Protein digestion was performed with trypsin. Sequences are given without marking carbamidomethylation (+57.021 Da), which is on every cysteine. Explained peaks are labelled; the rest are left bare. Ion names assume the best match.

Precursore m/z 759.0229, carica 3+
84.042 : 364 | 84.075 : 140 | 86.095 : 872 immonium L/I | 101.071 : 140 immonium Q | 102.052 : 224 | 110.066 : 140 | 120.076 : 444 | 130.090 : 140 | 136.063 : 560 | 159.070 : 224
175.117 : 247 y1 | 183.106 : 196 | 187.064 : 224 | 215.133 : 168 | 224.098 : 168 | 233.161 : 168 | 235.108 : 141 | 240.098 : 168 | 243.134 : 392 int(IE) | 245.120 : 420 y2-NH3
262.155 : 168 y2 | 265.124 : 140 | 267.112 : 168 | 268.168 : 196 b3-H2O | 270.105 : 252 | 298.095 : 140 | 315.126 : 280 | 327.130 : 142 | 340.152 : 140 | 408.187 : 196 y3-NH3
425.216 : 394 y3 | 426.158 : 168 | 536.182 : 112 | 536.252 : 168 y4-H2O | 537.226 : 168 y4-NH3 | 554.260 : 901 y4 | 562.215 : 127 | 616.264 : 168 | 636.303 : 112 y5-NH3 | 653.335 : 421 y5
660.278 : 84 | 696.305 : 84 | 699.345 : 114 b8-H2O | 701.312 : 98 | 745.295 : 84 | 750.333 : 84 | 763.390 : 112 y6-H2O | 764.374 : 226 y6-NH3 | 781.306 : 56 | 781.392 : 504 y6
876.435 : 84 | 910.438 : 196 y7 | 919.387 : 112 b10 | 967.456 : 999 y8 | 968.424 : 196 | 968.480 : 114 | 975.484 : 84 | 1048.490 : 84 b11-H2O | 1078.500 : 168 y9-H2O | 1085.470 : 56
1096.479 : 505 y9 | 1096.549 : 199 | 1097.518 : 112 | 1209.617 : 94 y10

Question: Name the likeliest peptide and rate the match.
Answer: ATIESAGSSDFLEGEQVEYSR, 99%

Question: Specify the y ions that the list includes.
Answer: y1, y2, y3, y4, y5, y6, y7, y8, y9 and y10.